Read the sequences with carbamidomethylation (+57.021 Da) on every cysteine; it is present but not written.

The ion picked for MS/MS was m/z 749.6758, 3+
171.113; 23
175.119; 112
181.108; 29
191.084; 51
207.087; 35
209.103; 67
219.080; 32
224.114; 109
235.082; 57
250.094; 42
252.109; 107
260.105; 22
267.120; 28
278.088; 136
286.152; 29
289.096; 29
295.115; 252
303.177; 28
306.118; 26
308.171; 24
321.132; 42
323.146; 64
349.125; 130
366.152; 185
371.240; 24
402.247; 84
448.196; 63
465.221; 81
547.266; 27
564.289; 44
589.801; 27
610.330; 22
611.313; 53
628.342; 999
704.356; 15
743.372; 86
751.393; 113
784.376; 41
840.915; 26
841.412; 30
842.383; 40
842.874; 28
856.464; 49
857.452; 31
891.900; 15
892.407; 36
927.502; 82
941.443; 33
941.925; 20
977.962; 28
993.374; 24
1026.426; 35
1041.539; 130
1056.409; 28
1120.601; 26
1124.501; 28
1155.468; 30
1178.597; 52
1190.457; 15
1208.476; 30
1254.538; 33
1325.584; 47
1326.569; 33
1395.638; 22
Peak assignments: AV internal at 171.113 | y1 at 175.119 | HA-CO internal at 181.108 | HA internal at 209.103 | HN-CO internal at 224.114 | HN internal at 252.109 | VC internal at 260.105 | a2 at 267.120 | b2-NH3 at 278.088 | y2-NH3 at 286.152 | CQ internal at 289.096 | b2 at 295.115 | y2 at 303.177 | HAV internal at 308.171 | HNA internal at 323.146 | b3-NH3 at 349.125 | b3 at 366.152 | y3 at 402.247 | b4-NH3 at 448.196 | b4 at 465.221 | b5-NH3 at 547.266 | b5 at 564.289 | y10 2+ at 589.801 | y5-H2O at 610.330 | y5-NH3 at 611.313 | y5 at 628.342 | y6 at 743.372 | y14 2+ at 842.383 | y7 at 856.464 | y15 2+ at 891.900 | y8 at 927.502 | y16 2+ at 941.443 | y9 at 1041.539 | y10 at 1178.597 | y12 at 1395.638
Ranked matches: {"[Carbamyl]-NHAVVCQGCHNAIDPEVQR": "99%"}
Monoisotopic mass: 2246.0069 Da
Backbone bonds with an ion: 14 of 18
Source protein: Testin (TES, Q9UGI8)
Measured neutral mass: 2246.006 Da

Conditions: Sample source (organism): Homo sapiens. Sample conditions: material: lung tissue; clinical group: lung squamous cell carcinoma tumor; method: label-free LC-MS/MS, Q Exactive, basic reversed-phase fractionation; fraction: bRPLC fraction 04. Proteins were digested with trypsin. Fragmentation: HCD.